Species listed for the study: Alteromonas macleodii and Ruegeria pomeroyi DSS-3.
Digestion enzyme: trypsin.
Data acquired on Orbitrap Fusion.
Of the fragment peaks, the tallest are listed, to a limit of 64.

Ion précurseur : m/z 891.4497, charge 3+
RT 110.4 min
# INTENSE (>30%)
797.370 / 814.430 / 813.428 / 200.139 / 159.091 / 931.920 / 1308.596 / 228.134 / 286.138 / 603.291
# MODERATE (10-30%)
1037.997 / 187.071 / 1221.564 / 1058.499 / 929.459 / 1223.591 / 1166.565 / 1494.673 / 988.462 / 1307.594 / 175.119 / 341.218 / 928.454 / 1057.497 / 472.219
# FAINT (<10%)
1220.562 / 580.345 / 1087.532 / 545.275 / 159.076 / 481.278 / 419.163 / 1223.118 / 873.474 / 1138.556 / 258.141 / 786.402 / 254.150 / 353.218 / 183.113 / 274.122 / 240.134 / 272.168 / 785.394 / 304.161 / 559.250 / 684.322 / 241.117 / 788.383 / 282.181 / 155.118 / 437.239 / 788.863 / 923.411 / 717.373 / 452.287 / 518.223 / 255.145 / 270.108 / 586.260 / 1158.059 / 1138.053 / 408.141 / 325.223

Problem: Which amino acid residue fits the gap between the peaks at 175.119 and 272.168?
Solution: Taking the difference yields 97.049, in agreement with proline (P), residue mass 97.053.

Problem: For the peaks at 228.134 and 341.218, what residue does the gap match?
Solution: The residue mass of leucine or isoleucine (L/I) is 113.084, which matches the gap of 113.084.

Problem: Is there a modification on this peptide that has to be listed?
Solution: No reportable modification.

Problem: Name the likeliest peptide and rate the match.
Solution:
1. NILGTVVLPGDPEYDTDRMLSNPR (0.99)

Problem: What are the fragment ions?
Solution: 175.119 = y1 +R; 272.168 = y2 +P; 717.373 = y6; 873.474 = y7 +R; 437.239 = y7++; 545.275 = y9++ +TD; 684.322 = y11++ +YD; 797.370 = y13++ +PE; 931.920 = y16++ +PGD; 988.462 = y17++ +L; 1037.997 = y18++ +V; 1087.532 = y19++ +V; 1138.053 = y20++ +T; 1166.565 = y21++ +G; 1223.118 = y22++ +L; 228.134 = b2 +NI; 341.218 = b3 +L; 255.145 = y2-NH3; 788.863 = y13-NH3++; 923.411 = y16-NH3++; 1158.059 = y21-NH3++; 481.278 = b5-H2O; 580.345 = b6-H2O; 200.139 = a2; 159.076 = int. GT; 270.108 = int. PGD; 408.141 = int. EYD; 1138.556 = y20++ 13C